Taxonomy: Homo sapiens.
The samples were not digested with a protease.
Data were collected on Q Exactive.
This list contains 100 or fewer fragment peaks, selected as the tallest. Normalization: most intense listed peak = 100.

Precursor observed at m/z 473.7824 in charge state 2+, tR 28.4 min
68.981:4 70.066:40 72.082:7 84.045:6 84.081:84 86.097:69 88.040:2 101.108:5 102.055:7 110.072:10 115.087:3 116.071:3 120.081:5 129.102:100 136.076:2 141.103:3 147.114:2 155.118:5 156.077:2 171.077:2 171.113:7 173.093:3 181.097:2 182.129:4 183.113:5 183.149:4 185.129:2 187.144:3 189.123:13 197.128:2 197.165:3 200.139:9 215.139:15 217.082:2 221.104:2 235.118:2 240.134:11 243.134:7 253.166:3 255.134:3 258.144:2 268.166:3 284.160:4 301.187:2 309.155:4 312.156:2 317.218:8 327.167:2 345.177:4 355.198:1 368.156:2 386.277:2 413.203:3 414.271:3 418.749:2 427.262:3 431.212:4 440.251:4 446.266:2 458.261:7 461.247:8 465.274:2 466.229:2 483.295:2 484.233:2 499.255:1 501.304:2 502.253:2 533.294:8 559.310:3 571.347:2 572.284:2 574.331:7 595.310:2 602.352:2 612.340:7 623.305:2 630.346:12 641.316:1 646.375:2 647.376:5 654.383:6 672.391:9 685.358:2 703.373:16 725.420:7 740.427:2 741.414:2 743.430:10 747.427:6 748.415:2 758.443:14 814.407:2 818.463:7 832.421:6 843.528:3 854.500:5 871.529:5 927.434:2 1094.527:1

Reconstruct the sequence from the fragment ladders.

The 2+ precursor ion, m/z 473.7824, has neutral mass 945.550 Da.

From a start of water plus a proton (19.018), the y ions read from the C-terminal end:
y2 189.123: +170.105 = tentatively A + V, or G + L/I, order unknown
y3 317.218: +128.095 = K
y4 446.266: +129.048 = E
y5 533.294: +87.028 = S
y6 646.375: +113.081 = L/I
y7 747.427: +101.052 = T
y8 818.463: +71.036 = A
Remainder from the last y ion to MH+: 128.09 = K

Start at 1.007 (a proton) and follow the b series from the N-terminus:
b2 200.139: +199.132 = tentatively A + K, order unknown
b3 301.187: +101.048 = T
b4 414.271: +113.084 = L/I
b5 501.304: +87.033 = S
b6 630.346: +129.042 = E
b7 758.443: +128.097 = K
b8 871.529: +113.086 = L/I
(MH+ - H2O) less the final b ion: 57.02 = G

Sequence matched: KATLSEKLG (theoretical mass 945.549 Da). Note that the steps do not separate L from I.

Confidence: 99%
Labelled peaks: y_2 at 189.12, y_3 at 317.22, y_4 at 446.27, y_5 at 533.29, y_6 at 646.38, y_7 at 747.43, y_8 at 818.46, b_2 at 200.14, b_3 at 301.19, b_4 at 414.27, b_5 at 501.30, b_6 at 630.35, b_7 at 758.44, b_8 at 871.53, y_2-18 at 171.11, y_5-18(2+) at 258.14, b_2-18 at 182.13, b_2-17 at 183.11, b_3-17 at 284.16, b_5-18 at 483.30, b_6-18 at 612.34, b_7-18 at 740.43, b_7-17 at 741.41, b_8-17 at 854.50, b_8-18(2+) at 427.26, a_1 at 101.11, a_4 at 386.28, a_6 at 602.35, a_8 at 843.53, p-17(2+) at 465.27, internal SEK-18 at 327.17, internal SEK at 345.18, internal TLSE at 431.21, internal LSEK at 458.26, imm(E-18) at 84.05, imm(K-17) at 84.08, imm(L/I) at 86.10, imm(E) at 102.06